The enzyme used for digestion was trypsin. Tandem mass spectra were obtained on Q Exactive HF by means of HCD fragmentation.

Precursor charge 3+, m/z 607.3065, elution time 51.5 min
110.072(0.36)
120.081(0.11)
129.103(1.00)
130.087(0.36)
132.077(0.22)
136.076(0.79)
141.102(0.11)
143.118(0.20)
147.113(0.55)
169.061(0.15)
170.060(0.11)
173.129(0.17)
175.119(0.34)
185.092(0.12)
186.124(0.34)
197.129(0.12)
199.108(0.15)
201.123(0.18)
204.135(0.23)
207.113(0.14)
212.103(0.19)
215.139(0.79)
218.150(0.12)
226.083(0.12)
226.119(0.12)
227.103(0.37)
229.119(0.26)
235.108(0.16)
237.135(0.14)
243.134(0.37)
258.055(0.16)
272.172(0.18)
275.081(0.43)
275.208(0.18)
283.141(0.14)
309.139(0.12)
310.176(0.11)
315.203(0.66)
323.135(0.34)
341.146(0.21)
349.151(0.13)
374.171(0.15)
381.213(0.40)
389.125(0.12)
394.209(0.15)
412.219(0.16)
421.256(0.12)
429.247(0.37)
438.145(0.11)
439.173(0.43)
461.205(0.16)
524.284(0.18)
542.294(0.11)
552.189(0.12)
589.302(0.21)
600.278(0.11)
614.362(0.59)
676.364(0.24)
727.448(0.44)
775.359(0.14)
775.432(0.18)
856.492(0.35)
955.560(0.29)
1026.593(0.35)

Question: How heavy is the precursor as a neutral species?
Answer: 1818.898 Da, obtained as 3 × (m/z − 1.00728).

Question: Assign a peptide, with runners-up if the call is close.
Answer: LENC[+57.0215]NYAVELGKNPAK
Certainty: 0.99

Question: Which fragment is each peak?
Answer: y1-H2O 129.103, y1-NH3 130.087, Y immonium 136.076, y1 147.113, y2-NH3 201.123, a2 215.139, y2 218.150, b2 243.134, int NPA 283.141, y3 315.203, int NYA 349.151, int NC[+57.0215]N 389.125, y4-NH3 412.219, y4 429.247, int C[+57.0215]NY 438.145, int NC[+57.0215]NY 552.189, y6 614.362, y7 727.448, y8 856.492, y9 955.560, y10 1026.593

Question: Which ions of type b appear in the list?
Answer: b2.

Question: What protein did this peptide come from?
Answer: Plastin-3 (Pls3, Q99K51), residues 460 to 475.

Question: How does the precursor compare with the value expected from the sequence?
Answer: By calculation the m/z is 607.3051, which means an error of +2.3 ppm.

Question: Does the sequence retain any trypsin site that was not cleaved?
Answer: 1: after K12.